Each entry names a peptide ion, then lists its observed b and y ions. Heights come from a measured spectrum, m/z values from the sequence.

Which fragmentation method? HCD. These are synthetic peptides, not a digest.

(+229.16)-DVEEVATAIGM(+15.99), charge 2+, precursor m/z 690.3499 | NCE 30
{166.053, 82} = y1
{223.075, 100} = y2
{336.159, 42} = y3
{345.197, 17} = b1
{702.351, 27} = b4
{801.419, 56} = b5
{872.456, 35} = b6
{973.504, 31} = b7
{1044.541, 63} = b8
{1157.625, 28} = b9

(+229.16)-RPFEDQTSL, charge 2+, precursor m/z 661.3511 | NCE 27
{132.102, 2} = y1
{219.134, 13} = y2
{320.182, 4} = y3
{380.221, 7} = b4^2+
{386.271, 14} = b1
{437.735, 100} = b5^2+
{448.240, 7} = y4
{501.764, 12} = b6^2+
{552.288, 31} = b7^2+
{595.804, 37} = b8^2+
{759.435, 2} = b4
{874.462, 9} = b5
{936.431, 3} = y8
{1002.521, 4} = b6
{1103.568, 3} = b7

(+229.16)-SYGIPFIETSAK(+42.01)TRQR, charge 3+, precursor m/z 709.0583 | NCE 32
{175.119, 26} = y1
{230.143, 5} = y3^2+
{303.178, 10} = y2
{317.202, 15} = b1
{444.754, 5} = y7^2+
{480.266, 5} = b2
{495.278, 33} = y8^2+
{537.287, 26} = b3
{559.799, 4} = y9^2+
{616.341, 5} = y10^2+
{650.371, 100} = b4
{738.402, 26} = y12^2+
{794.944, 5} = y13^2+
{801.469, 4} = y6
{823.455, 5} = y14^2+
{894.492, 38} = b6
{904.986, 9} = y15^2+
{911.999, 5} = b14^2+
{976.028, 9} = b15^2+
{1007.576, 8} = b7
{1136.619, 8} = b8

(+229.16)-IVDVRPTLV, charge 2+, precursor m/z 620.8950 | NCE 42
{231.170, 12} = y2
{332.218, 1} = y3
{343.254, 32} = b1
{406.763, 9} = b5^2+
{429.271, 14} = y4
{442.323, 17} = b2
{455.290, 1} = b6^2+
{505.813, 2} = b7^2+
{557.350, 100} = b3
{562.355, 2} = b8^2+
{585.372, 27} = y5
{656.418, 12} = b4
{684.440, 90} = y6
{799.467, 5} = y7
{898.536, 5} = y8

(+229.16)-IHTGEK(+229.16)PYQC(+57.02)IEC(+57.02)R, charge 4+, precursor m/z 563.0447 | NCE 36
{175.119, 13} = y1
{240.660, 23} = b2^2+
{289.142, 1} = y4^2+
{291.184, 15} = b3^2+
{319.695, 14} = b4^2+
{335.150, 35} = y2
{343.254, 33} = b1
{369.157, 2} = y5^2+
{375.566, 54} = b6^3+
{384.216, 28} = b5^2+
{407.917, 17} = b7^3+
{462.271, 15} = b8^3+
{464.192, 39} = y3
{480.313, 37} = b2
{504.957, 11} = b9^3+
{558.301, 3} = b10^3+
{562.845, 100} = b6^2+
{577.276, 32} = y4
{581.361, 3} = b3
{611.371, 2} = b7^2+
{638.382, 3} = b4
{692.903, 16} = b8^2+
{737.307, 66} = y5
{741.873, 11} = y9^2+
{756.932, 12} = b9^2+
{767.425, 11} = b5
{806.395, 5} = y10^2+
{834.905, 15} = y11^2+
{836.948, 3} = b10^2+
{865.365, 30} = y6
{885.429, 7} = y12^2+
{1028.429, 16} = y7
{1125.482, 22} = y8

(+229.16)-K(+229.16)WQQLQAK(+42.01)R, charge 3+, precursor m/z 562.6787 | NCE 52
{175.119, 100} = y1
{294.218, 32} = b1^2+
{329.206, 4} = y5^2+
{345.224, 12} = y2
{387.257, 18} = b2^2+
{416.262, 13} = y3
{451.287, 44} = b3^2+
{515.316, 33} = b4^2+
{544.320, 11} = y4
{571.858, 5} = b5^2+
{587.428, 11} = b1
{635.887, 2} = b6^2+
{657.404, 8} = y5
{773.507, 3} = b2
{785.463, 5} = y6
{901.566, 4} = b3
{913.521, 5} = y7
{1029.625, 2} = b4
{1099.601, 5} = y8

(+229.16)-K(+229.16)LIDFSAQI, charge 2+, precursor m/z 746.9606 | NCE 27
{260.160, 9} = y2
{331.198, 2} = y3
{418.230, 1} = y4
{464.815, 42} = b4^2+
{538.349, 10} = b5^2+
{565.298, 2} = y5
{581.865, 18} = b6^2+
{587.428, 3} = b1
{617.384, 34} = b7^2+
{681.413, 100} = b8^2+
{700.512, 2} = b2
{813.596, 4} = b3
{928.623, 6} = b4
{1075.692, 3} = b5
{1162.724, 4} = b6
{1233.761, 8} = b7

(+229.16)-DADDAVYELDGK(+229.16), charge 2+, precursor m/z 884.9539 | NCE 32
{345.197, 19} = b1
{376.276, 7} = y1
{416.234, 8} = b2
{433.297, 100} = y2
{531.261, 33} = b3
{548.324, 15} = y3
{646.288, 57} = b4
{661.408, 16} = y4
{717.325, 26} = b5
{790.451, 11} = y5
{816.394, 30} = b6
{953.514, 22} = y6
{979.457, 11} = b7
{1052.583, 6} = y7
{1108.500, 13} = b8
{1123.620, 19} = y8
{1221.584, 5} = b9
{1238.647, 10} = y9
{1336.611, 24} = b10
{1353.674, 3} = y10
{1393.632, 1} = b11
{1424.711, 4} = y11

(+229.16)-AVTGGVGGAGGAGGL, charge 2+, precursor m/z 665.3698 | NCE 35
{132.102, 34} = y1
{189.123, 31} = y2
{246.145, 28} = y3
{301.207, 23} = b1
{317.182, 10} = y4
{374.203, 4} = y5
{400.276, 37} = b2
{431.225, 10} = y6
{501.323, 20} = b3
{502.262, 3} = y7
{558.345, 17} = b4
{559.283, 17} = y8
{615.366, 100} = b5
{714.435, 80} = b6
{771.456, 42} = b7
{828.478, 80} = b8
{899.515, 35} = b9
{956.536, 20} = b10
{1013.558, 24} = b11
{1084.595, 8} = b12
{1141.616, 1} = b13
{1198.638, 3} = b14

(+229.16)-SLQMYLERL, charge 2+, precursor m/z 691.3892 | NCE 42
{132.102, 6} = y1
{288.203, 34} = y2
{317.202, 43} = b1
{417.246, 8} = y3
{430.286, 32} = b2
{558.345, 100} = b3
{625.842, 7} = b8^2+
{689.385, 87} = b4
{693.393, 7} = y5
{824.433, 21} = y6
{852.449, 42} = b5
{952.492, 16} = y7
{965.533, 10} = b6
{1065.576, 6} = y8
{1094.575, 13} = b7

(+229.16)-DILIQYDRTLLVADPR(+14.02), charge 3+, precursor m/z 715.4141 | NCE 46
{189.135, 58} = y1
{286.187, 100} = y2
{345.197, 35} = b1
{458.281, 14} = b2
{571.365, 17} = b3
{684.449, 20} = b4
{730.919, 1} = b10^2+
{797.488, 1} = y7
{812.508, 11} = b5
{975.571, 2} = b6
{1090.598, 4} = b7

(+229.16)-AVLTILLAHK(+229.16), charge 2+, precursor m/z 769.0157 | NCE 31
{301.207, 32} = b1
{376.276, 66} = y1
{400.276, 45} = b2
{513.335, 89} = y2
{584.372, 66} = y3
{614.407, 37} = b4
{697.456, 32} = y4
{727.492, 47} = b5
{810.540, 39} = y5
{840.576, 58} = b6
{923.624, 24} = y6
{953.660, 58} = b7
{1024.697, 100} = b8
{1137.756, 34} = y8
{1161.756, 8} = b9
{1236.824, 21} = y9